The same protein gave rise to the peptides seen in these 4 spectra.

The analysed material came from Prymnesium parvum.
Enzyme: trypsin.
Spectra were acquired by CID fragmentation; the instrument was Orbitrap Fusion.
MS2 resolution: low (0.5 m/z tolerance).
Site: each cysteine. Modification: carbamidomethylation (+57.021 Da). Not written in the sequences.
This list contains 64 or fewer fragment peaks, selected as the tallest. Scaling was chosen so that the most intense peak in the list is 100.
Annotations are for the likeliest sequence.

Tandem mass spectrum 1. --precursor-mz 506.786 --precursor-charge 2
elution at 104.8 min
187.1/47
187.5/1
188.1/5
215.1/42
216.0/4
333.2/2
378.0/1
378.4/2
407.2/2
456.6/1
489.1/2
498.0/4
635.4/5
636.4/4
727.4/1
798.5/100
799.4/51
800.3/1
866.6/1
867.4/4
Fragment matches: 407.2 = y3 +FLK; 635.4 = y5 +DL; 798.5 = y6 +Y; 215.1 = b2 +TL; 866.6 = b7; 187.1 = a2; 498.0 = prec-H2O 2+; 799.4 = y6 isotope
Sequence: TLYDLFLK
Confidence in the match: secure

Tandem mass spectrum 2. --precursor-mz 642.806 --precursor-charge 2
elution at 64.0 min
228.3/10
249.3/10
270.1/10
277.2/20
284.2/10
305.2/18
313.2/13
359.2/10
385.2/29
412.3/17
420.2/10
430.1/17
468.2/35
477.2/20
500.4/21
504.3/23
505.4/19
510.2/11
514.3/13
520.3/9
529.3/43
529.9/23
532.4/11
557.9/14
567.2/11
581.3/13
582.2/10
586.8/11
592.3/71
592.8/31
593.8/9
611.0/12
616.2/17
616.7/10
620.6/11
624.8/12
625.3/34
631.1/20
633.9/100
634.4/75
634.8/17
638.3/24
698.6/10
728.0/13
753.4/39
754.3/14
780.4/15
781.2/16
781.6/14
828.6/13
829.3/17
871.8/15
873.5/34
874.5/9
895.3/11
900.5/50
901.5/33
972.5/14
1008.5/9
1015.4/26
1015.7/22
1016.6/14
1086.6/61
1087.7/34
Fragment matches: 305.2 = y3 +GTK; 468.2 = y4 +Y; 567.2 = y5 +V; 638.3 = y6 +A; 753.4 = y7 +D; 900.5 = y8 +F; 1015.4 = y9 +D; 1086.6 = y10 +A; 592.3 = y11 2+ +P; 270.1 = b3 +TPA; 385.2 = b4 +D; 532.4 = b5 +F; 514.3 = b5-H2O; 504.3 = a5; 633.9 = prec-H2O 2+; 754.3 = y7 isotope; 901.5 = y8 isotope; 1087.7 = y10 isotope
Sequence: TPADFDAVYGTK
Confidence in the match: secure

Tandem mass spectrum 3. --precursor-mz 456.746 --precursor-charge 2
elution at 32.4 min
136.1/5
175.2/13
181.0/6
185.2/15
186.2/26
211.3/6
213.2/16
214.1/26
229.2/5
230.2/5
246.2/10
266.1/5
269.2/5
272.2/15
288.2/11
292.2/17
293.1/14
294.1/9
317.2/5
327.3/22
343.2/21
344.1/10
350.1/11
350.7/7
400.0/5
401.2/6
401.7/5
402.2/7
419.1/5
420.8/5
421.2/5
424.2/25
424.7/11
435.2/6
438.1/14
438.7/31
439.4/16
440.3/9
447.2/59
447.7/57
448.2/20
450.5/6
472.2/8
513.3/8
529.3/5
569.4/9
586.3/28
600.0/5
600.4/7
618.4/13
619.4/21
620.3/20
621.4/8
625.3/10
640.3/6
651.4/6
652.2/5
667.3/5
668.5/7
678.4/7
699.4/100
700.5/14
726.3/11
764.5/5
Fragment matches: 175.2 = y1 +R; 246.2 = y2 +A; 343.2 = y3 +P; 529.3 = y5 +EG; 586.3 = y6 +G; 699.4 = y7 +L; 214.1 = b2 +NV; 327.3 = b3 +L; 513.3 = b5 +GE; 667.3 = b7 +GP; 229.2 = y2-NH3; 186.2 = a2; 447.7 = prec-H2O 2+; 700.5 = y7 isotope
Sequence: NVLGEGPAR
Confidence in the match: secure

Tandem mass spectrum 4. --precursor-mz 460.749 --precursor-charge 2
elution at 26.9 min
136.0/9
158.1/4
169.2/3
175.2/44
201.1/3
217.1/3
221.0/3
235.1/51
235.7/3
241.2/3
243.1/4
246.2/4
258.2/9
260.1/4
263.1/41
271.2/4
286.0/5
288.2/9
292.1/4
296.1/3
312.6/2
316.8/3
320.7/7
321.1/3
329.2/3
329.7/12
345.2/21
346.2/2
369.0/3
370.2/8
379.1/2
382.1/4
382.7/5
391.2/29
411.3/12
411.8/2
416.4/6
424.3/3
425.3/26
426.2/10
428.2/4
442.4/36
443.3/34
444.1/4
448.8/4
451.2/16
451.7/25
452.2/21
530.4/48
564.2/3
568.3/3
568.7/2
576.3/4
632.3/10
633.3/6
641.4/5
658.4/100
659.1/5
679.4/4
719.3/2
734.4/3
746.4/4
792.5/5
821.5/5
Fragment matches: 175.2 = y1 +R; 288.2 = y2 +L; 345.2 = y3 +G; 530.4 = y5 +AN; 658.4 = y6 +Q; 329.7 = y6 2+; 411.3 = y7 2+ +Y; 263.1 = b2 +VY; 391.2 = b3 +Q; 576.3 = b5 +AN; 746.4 = b7 +GL; 158.1 = y1-NH3; 271.2 = y2-NH3; 641.4 = y6-NH3; 235.1 = a2; 451.7 = prec-H2O 2+; 136.0 = Imm-Y
Sequence: VYQANGLR
Confidence in the match: secure

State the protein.
Uncharacterized protein (AB1Y20_012737, A0AB34ILH2).